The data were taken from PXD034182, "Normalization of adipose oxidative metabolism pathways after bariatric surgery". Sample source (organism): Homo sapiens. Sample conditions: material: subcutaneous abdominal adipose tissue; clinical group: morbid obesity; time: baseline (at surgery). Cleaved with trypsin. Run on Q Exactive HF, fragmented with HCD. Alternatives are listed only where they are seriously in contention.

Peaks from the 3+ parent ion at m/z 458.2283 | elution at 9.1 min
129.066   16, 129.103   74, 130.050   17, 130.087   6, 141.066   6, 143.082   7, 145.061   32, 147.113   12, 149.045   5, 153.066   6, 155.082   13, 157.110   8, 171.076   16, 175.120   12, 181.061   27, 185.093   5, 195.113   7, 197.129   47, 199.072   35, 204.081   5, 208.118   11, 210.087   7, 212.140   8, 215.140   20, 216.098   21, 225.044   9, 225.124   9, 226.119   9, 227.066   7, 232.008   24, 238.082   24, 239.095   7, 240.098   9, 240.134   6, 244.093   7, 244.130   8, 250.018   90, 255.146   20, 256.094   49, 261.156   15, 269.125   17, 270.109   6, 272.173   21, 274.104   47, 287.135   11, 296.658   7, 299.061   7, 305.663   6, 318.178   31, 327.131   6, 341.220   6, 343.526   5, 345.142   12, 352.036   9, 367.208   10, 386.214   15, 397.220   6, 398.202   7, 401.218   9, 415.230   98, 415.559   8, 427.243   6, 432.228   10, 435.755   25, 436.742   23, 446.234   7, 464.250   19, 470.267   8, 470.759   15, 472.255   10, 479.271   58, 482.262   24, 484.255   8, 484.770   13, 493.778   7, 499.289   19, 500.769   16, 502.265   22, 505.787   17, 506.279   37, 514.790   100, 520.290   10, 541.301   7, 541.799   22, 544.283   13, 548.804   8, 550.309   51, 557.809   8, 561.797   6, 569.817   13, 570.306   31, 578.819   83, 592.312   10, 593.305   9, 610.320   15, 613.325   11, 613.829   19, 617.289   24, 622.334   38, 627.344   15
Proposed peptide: ELKEQQDSPGNK [high, 99%]
Modifications: none | Molecular formula: C56H93N17O23 | Share of listed intensity explained: 21% | Protein's organism: Homo sapiens | Order not shown by the fragments: E1-Q6
Peak annotations: 129.10: y1-H2O; 130.09: y1-NH3; 147.11: y1; 208.12: y4++; 215.14: a2; 225.12: b2-H2O; 244.13: y2-NH3; 261.16: y2; 305.66: b5-H2O++; 318.18: y3; 397.22: y4-H2O; 398.20: y4-NH3; 415.23: y4; 482.26: b4-H2O; 484.26: y5-H2O; 502.27: y5; 610.32: b5-H2O; 617.29: y6